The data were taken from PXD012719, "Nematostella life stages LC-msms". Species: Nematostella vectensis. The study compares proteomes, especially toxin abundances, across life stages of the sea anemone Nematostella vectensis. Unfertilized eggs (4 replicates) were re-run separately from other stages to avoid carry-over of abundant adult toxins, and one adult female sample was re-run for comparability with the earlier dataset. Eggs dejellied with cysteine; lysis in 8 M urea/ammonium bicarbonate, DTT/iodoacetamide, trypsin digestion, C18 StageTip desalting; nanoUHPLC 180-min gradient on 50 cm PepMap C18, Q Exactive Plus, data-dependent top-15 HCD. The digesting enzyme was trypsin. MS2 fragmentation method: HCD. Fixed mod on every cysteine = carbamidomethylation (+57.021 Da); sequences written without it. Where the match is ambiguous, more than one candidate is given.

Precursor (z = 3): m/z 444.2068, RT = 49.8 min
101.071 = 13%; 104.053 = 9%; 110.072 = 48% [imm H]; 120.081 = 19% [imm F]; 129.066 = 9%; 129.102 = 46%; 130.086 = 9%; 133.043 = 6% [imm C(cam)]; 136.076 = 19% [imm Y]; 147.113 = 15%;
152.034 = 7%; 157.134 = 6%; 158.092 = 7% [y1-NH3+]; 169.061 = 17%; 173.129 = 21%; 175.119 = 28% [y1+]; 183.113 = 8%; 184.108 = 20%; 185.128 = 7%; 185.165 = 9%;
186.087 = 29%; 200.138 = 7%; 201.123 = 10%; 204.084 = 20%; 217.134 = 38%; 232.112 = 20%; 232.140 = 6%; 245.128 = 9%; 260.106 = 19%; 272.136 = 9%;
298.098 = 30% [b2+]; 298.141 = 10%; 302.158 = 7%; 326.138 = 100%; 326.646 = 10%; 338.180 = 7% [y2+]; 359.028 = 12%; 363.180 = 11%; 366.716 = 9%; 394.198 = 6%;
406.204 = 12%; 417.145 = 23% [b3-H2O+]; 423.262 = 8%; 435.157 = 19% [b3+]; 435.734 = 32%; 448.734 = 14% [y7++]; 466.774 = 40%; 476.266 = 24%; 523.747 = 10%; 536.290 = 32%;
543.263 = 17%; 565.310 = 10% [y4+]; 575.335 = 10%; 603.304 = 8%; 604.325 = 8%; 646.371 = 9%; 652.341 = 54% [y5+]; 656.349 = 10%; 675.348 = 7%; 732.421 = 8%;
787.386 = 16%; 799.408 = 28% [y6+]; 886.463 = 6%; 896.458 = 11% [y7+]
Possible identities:
- HCHPFSNLYR (confidence 0.99)
PTMs: only the fixed ones
Chemical formula: C59H83N19O15S
Calculated mass: 1329.6037 Da
Precursor error: -3.8 ppm
Matched intensity: 29%
Taxon: Nematostella vectensis
Observed mass: 1329.599 Da
Residues the ladder does not order: H1-C2, N7-L8
Likely also present: GQVCVMIHSGSR [z=3] - b2+ (186.087) | y4+ (406.204) | y5+ (543.263) | y6+ (656.349) | y7+ (787.386)